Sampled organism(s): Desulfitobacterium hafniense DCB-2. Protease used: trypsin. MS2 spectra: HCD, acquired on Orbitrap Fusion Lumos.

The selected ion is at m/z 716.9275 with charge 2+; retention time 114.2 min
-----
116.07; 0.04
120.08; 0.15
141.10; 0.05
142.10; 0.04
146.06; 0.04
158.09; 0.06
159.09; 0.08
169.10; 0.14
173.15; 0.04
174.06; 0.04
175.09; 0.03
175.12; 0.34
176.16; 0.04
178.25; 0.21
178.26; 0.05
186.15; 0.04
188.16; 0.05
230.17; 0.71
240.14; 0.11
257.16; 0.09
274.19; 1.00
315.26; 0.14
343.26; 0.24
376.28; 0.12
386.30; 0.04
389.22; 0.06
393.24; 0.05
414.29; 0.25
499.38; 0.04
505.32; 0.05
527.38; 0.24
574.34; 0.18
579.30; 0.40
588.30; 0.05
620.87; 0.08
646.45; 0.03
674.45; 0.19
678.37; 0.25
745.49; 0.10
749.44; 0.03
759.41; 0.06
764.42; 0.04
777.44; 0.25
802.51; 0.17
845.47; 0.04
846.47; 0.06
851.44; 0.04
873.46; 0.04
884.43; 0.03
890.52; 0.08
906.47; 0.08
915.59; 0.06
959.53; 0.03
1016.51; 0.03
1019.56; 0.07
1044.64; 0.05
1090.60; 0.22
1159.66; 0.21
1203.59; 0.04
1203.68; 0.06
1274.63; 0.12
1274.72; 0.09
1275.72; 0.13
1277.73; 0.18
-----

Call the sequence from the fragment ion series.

The precursor, m/z 716.9275 with charge state 2+, has neutral mass 1431.840 Da.

y series, C-terminal residue first, counted from water plus a proton (19.018):
y1 175.12: +156.10 = R
y2 274.19: +99.07 = V
y3 389.22: +115.03 = D
y? 759.41: +370.19 = a gap, left open
y? 906.47: +147.06 = F
y? 1019.56: +113.09 = L/I
y? 1090.60: +71.04 = A
Last y ion to MH+: 342.25 = L/I with the terminal +229.16

b series read N-terminus first; origin at a proton (1.007):
b1 343.26: +342.25 = L/I with the terminal +229.16
b2 414.29: +71.03 = A
b3 527.38: +113.09 = L/I
b4 674.45: +147.07 = F
b5 745.49: +71.04 = A
b6 802.51: +57.02 = G
b7 915.59: +113.08 = L/I
b8 1044.64: +129.05 = E
b9 1159.66: +115.02 = D
From the last b ion up to MH+ less water: 255.18 = a gap that could be R + V

Match = [TMT6plex]-IALFAGLEDVR, mass (calc.) = 1431.829 Da. Caveat: nothing in these steps tells L from I.

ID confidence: secure
Peaks accounted for: 120.08 (imm. F) | 158.09 (y1-NH3+) | 175.12 (y1+) | 230.17 (cleaved tag) | 257.16 (y2-NH3+) | 274.19 (y2+) | 315.26 (a1+) | 343.26 (b1+) | 386.30 (a2+) | 389.22 (y3+) | 414.29 (b2+) | 499.38 (a3+) | 527.38 (b3+) | 646.45 (a4+) | 674.45 (b4+) | 745.49 (b5+) | 759.41 (y7+) | 802.51 (b6+) | 906.47 (y8+) | 915.59 (b7+) | 1019.56 (y9+) | 1044.64 (b8+) | 1090.60 (y10+) | 1159.66 (b9+)